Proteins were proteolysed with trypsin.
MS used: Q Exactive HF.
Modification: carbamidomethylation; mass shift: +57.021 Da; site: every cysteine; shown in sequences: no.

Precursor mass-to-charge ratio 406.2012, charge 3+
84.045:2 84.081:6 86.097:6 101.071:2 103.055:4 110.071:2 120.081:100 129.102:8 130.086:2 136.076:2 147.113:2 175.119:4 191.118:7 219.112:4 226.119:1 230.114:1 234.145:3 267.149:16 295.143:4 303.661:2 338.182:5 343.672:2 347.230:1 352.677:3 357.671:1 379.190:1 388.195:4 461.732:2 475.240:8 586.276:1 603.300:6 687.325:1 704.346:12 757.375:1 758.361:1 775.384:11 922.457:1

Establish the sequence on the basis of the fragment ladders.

The precursor sits at m/z 406.2012 with charge 3+, so the neutral mass is 1215.582 Da.

y-ion series, C-terminus onward, starting at 19.018 (water plus a proton):
y1 175.119: +156.101 = R
y2 338.182: +163.063 = Y
y3 475.240: +137.058 = H
y4 603.300: +128.060 = Q
y5 704.346: +101.046 = T
y6 775.384: +71.038 = A
y7 922.457: +147.073 = F
From: last y ion; to: whole peptide (MH+); difference: 294.13 = possibly F + F

What the steps support is (294.13 Da)FATQHYR; they leave the rest open.

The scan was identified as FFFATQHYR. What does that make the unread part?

FF weighs 294.137, for the gap of 294.13.
Whole peptide: calculated 1215.583 Da, measured 1215.582.

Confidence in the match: very high
Peaks accounted for: Imm-Q-17 = 84.045, Imm-Q = 101.071, Imm-H = 110.071, Imm-F = 120.081, Imm-Y = 136.076, y1 = 175.119, int(FA-28) = 191.118, int(FA) = 219.112, int(TQ) = 230.114, a2 = 267.149, b2 = 295.143, y2 = 338.182, y5-18^2 = 343.672, y5^2 = 352.677, y6-18^2 = 379.190, y6^2 = 388.195, y7^2 = 461.732, y3 = 475.240, y4-17 = 586.276, y4 = 603.300, y5-17 = 687.325, y5 = 704.346, y6-18 = 757.375, y6-17 = 758.361, y6 = 775.384, y7 = 922.457